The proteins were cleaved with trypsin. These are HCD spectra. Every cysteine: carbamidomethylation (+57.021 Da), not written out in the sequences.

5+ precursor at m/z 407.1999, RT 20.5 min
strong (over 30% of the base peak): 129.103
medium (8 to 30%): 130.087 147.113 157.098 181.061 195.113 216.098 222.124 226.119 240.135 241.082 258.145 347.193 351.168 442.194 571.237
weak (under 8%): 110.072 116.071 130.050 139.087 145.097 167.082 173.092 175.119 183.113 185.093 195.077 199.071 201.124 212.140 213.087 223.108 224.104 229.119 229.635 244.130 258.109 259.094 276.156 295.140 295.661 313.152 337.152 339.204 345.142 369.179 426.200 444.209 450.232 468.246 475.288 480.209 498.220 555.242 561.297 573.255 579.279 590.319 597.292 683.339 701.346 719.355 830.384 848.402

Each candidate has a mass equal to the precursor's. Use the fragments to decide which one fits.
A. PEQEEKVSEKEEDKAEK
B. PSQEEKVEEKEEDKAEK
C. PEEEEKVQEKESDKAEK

Option B: PSQEEKVEEKEEDKAEK. b and y ions matched in the spectrum: 9 for A, 12 for B and 6 for C.

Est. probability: 99%
What each peak is:
| m/z | ion |
|---|---|
| 129.103 | y1-H2O |
| 130.087 | y1-NH3 |
| 147.113 | y1 |
| 157.098 | a2 |
| 167.082 | b2-H2O |
| 185.093 | b2 |
| 229.635 | y4-NH3++ |
| 258.145 | y2-H2O |
| 276.156 | y2 |
| 295.140 | b3-H2O |
| 295.661 | y5++ |
| 313.152 | b3 |
| 345.142 | int. SQE |
| 347.193 | y3 |
| 442.194 | b4 |
| 444.209 | int. EDKA |
| 475.288 | y4 |
| 571.237 | b5 |
| 590.319 | y5 |
| 701.346 | y6-H2O |
| 719.355 | y6 |
| 830.384 | y7-H2O |
| 848.402 | y7 |